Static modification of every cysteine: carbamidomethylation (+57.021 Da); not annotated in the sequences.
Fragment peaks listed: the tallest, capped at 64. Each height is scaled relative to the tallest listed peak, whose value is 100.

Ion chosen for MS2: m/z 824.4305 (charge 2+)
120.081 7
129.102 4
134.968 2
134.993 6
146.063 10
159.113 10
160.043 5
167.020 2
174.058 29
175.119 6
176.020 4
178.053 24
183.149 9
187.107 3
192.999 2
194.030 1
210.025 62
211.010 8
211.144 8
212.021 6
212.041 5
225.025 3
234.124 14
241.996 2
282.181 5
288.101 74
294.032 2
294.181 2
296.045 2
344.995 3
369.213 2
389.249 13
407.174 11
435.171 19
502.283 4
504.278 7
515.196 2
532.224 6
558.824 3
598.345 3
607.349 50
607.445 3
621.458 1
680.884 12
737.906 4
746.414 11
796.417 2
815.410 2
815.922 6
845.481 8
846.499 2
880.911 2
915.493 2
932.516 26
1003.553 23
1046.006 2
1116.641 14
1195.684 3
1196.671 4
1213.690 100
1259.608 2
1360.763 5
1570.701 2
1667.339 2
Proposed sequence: [+42.0106]-MNFPLASVNKDTLR
ID confidence: 99%
Formula: C72H118N20O22S
Protein: Protein SREK1IP1 (Dmel\CG3918, Q9W3Z5)
Residues: 1-14
Observed mass: 1646.846 Da
Order taken from the database: N9-K10, T12-L13
Ions assigned: y1 = 175.119 | y3 = 389.249 | y4 = 504.278 | y6 = 746.414 | y7 = 845.481 | y8 = 932.516 | y9 = 1003.553 | y9^2 = 502.283 | y10 = 1116.641 | y10^2 = 558.824 | y11 = 1213.690 | y11^2 = 607.349 | y12 = 1360.763 | y12^2 = 680.884 | y13^2 = 737.906 | b1 = 174.058 | b2 = 288.101 | b3 = 435.171 | b4 = 532.224 | b11 = 1259.608 | y8-NH3 = 915.493 | y11-H2O = 1195.684 | y11-NH3 = 1196.671 | y11-H2O^2 = 598.345 | b4-NH3 = 515.196 | a1 = 146.063 | a3 = 407.174 | p-NH3^2 = 815.922 | int(SV-CO) = 159.113 | int(PL-CO) = 183.149 | int(SV) = 187.107 | int(PL) = 211.144 | int(PLA) = 282.181 | int(PLAS) = 369.213 | imm F = 120.081

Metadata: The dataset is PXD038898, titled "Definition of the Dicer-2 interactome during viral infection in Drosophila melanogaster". Source species: Drosophila melanogaster. Conditions of this sample: material: whole adult flies; extract: anti-GFP immunoprecipitate. Cleaved with trypsin. The experiment used Q Exactive as its mass spectrometer.